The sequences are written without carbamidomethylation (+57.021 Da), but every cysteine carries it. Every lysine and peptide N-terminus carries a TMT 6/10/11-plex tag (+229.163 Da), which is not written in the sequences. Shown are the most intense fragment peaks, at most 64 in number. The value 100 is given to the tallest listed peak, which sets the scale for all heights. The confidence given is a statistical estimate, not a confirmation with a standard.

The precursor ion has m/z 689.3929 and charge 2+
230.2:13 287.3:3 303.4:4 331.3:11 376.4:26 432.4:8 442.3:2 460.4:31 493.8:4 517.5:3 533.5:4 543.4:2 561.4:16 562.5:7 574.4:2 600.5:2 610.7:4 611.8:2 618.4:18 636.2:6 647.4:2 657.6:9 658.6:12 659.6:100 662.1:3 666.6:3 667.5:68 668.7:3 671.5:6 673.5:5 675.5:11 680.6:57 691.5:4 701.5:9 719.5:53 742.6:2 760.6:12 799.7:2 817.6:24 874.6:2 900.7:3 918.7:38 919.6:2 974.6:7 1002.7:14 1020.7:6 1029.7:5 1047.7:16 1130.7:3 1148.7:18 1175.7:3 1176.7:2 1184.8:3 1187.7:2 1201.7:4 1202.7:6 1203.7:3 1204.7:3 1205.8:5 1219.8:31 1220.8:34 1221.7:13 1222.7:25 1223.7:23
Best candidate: TETGTPWK
Reliability: 0.99
Modified residues: only the fixed ones
Mass error: +0.5 ppm
Bonds covered: 7 of 7
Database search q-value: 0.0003
Matched peaks:
230.2 13 unassigned
287.3 3 unassigned
303.4 4 a_1
331.3 11 b_1
376.4 26 y_1
432.4 8 a_2
442.3 2 b_2-18
460.4 31 b_2
493.8 4 unassigned
517.5 3 unassigned
533.5 4 a_3
543.4 2 b_3-18
561.4 16 b_3
562.5 7 y_2
574.4 2 unassigned
600.5 2 b_4-18
610.7 4 unassigned
611.8 2 unassigned
618.4 18 b_4
636.2 6 unassigned
647.4 2 unassigned
657.6 9 unassigned
658.6 12 unassigned
659.6 100 y_3
662.1 3 unassigned
666.6 3 unassigned
667.5 68 unassigned
668.7 3 unassigned
671.5 6 unassigned
673.5 5 unassigned
675.5 11 unassigned
680.6 57 parent-18^2
691.5 4 a_5
701.5 9 b_5-18
719.5 53 b_5
742.6 2 y_4-18
760.6 12 y_4
799.7 2 y_5-18
817.6 24 y_5
874.6 2 unassigned
900.7 3 y_6-18
918.7 38 y_6
919.6 2 y_6 M+1
974.6 7 a_7
1002.7 14 b_7
1020.7 6 unassigned
1029.7 5 y_7-18
1047.7 16 y_7
1130.7 3 unassigned
1148.7 18 unassigned
1175.7 3 unassigned
1176.7 2 unassigned
1184.8 3 unassigned
1187.7 2 unassigned
1201.7 4 unassigned
1202.7 6 unassigned
1203.7 3 unassigned
1204.7 3 unassigned
1205.8 5 unassigned
1219.8 31 unassigned
1220.8 34 unassigned
1221.7 13 unassigned
1222.7 25 unassigned
1223.7 23 unassigned

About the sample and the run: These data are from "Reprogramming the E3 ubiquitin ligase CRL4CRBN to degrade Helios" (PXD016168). Source organism: Homo sapiens. Experimental condition: run type: fraction series; strain: Jurkat; material: cells; health: T-cell acute lymphoblastic leukemia cell line; time: 4 hours; tmt channels: vehicle (DMSO) x3, ALV1 1 µM, ALV2 1 µM; fraction: 12. Cleaved with trypsin. Spectra were acquired by CID fragmentation; the instrument was Orbitrap Fusion Lumos. Fragment masses are of low resolution, good to about 0.5 m/z.